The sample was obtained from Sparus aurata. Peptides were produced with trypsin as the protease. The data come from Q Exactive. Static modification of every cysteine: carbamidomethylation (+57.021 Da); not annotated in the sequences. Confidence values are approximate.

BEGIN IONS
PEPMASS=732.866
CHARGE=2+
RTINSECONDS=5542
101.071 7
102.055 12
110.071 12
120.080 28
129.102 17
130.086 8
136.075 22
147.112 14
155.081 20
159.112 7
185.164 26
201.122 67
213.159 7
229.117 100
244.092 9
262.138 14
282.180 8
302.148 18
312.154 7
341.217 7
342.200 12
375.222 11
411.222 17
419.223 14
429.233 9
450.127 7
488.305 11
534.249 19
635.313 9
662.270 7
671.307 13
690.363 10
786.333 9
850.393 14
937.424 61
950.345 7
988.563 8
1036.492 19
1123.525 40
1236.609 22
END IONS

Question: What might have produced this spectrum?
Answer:
  VELSVSCSDLLDK	confident, 99%

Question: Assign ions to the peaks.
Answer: 102.06 = imm. E, 129.10 = y1-H2O, 130.09 = y1-NH3, 147.11 = y1, 201.12 = a2, 229.12 = b2, 262.14 = y2, 342.20 = b3, 375.22 = y3, 411.22 = b4-H2O, 429.23 = b4, 450.13 = internal-SCSD, 488.31 = y4, 690.36 = y6, 850.39 = y7, 937.42 = y8, 1036.49 = y9, 1123.53 = y10, 1236.61 = y11

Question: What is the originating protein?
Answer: Copine-3 (CPNE1, A0A671YCU1), residues 8 to 20.

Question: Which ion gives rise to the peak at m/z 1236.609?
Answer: Ion: y11. m/z: 1236.609. Corresponds to the last 11 residues (LSVSCSDLLDK), charge 1+.